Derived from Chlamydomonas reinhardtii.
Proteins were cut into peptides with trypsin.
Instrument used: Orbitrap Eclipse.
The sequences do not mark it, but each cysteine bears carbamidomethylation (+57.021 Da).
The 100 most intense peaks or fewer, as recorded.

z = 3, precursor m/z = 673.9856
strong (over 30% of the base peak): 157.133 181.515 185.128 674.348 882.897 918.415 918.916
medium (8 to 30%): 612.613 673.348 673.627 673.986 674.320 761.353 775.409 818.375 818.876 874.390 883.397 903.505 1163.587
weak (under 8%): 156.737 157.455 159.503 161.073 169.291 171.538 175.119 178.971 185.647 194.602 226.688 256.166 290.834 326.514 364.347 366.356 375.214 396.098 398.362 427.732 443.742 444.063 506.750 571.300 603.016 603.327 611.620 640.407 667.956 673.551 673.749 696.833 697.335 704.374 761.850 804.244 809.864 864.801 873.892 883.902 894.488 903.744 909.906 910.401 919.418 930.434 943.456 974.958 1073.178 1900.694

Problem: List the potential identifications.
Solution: ALAENENDMEKATEWLR
Posterior probability: 99%

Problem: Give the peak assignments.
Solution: y1 (175.119), y4 (603.327), y5 (704.374), y6 (775.409), y7 (903.505), y9 (1163.587), y11²⁺ (696.833), y12²⁺ (761.353), y13²⁺ (818.375), y14²⁺ (882.897), y15²⁺ (918.415), y15³⁺ (612.613), y16²⁺ (974.958), b2 (185.128), b3 (256.166), y7-NH3²⁺ (443.742), y13-NH3²⁺ (809.864), y14-H2O²⁺ (873.892), y15-NH3²⁺ (909.906), a2 (157.133), p³⁺ (673.986), p³⁺ M+1 (674.320), y11²⁺ M+1 (697.335), y12²⁺ M+1 (761.850), y13²⁺ M+1 (818.876), y14-H2O²⁺ M+1 (874.390), y14²⁺ M+1 (883.397), y14²⁺ M+2 (883.902), y15-NH3²⁺ M+1 (910.401), y15²⁺ M+1 (918.916), y15²⁺ M+2 (919.418)